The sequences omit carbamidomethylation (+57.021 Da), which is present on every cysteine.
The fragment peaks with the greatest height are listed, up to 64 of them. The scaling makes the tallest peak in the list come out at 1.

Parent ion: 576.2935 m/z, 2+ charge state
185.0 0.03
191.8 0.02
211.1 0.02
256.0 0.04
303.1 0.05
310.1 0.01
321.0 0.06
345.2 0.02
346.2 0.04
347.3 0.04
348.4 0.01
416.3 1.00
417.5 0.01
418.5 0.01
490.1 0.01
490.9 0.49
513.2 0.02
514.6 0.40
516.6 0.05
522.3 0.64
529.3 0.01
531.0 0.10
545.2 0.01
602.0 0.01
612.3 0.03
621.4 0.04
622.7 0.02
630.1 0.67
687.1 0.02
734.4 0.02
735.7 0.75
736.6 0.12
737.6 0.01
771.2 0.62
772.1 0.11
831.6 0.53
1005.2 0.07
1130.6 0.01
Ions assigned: 522.3 [y4]; 621.4 [y5]; 734.4 [y6]; 831.6 [y7]; 416.3 [y7++]; 321.0 [b2]; 531.0 [b4]; 630.1 [b5]; 1005.2 [b8]; 303.1 [b2-H2O]; 513.2 [b4-H2O]; 612.3 [b5-H2O]
Best match: [Formyl]-YEPLVPMFK
ID confidence: 80%
Close rivals: another sequence or form (confidence 20%)
Neutral mass: 1150.572 Da

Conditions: The specimen is from Bacillus subtilis subsp. subtilis str. 168. Recorded for this sample: strain: 168; material: cells; medium: LB; extract: anti-FLAG affinity pull-down, in-gel tryptic digest. The proteins had been digested by trypsin. Tandem mass spectra were obtained on Q Exactive Plus. Fragment masses are of low resolution, good to about 0.5 m/z.